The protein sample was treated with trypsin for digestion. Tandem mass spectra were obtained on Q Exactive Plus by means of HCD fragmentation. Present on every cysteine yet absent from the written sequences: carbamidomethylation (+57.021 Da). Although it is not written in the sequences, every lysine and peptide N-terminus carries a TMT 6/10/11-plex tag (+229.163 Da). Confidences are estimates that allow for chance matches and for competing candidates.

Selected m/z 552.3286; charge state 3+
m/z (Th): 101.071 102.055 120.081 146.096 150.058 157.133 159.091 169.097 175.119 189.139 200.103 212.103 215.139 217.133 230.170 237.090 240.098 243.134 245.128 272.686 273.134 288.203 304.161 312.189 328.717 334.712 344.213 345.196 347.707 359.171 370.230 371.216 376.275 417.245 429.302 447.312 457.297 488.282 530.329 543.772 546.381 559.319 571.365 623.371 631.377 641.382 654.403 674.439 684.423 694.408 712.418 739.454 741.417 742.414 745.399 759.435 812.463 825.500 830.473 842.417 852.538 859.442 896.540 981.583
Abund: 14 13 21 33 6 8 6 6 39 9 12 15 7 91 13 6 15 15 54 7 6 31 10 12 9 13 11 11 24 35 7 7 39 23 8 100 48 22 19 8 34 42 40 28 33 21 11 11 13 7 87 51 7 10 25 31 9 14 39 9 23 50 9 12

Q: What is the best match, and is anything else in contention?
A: NIPSAIAQTLLER
Posterior probability: 0.99

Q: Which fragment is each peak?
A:
y1 175.119
y2 304.161
y3 417.245
y4 530.329
y5 631.377
y6 759.435
y7 830.473
b1 344.213
b2 457.297
b4 641.382
b5 712.418
b6 825.500
b7 896.540
y6-H2O 741.417
y6-NH3 742.414
y6-H2O(2+) 371.216
y7-H2O 812.463
b4-H2O 623.371
b5-H2O 694.408
a2 429.302
a5 684.423
Q immonium 101.071
E immonium 102.055
cleaved tag 230.170

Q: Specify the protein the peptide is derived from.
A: Bifunctional cobalt-precorrin-7 (C(5))-methyltransferase/cobalt-precorrin-6B (C(15))-methyltransferase (cbiE, A0A6P1ZIG4), residues 188 to 200.

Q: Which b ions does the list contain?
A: b1, b2, b4, b5, b6 and b7.

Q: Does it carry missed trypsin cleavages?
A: Count: 0.

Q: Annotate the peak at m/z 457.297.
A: m/z 457.297 corresponds to b2, i.e. the first 2 residues (NI), charge 1+.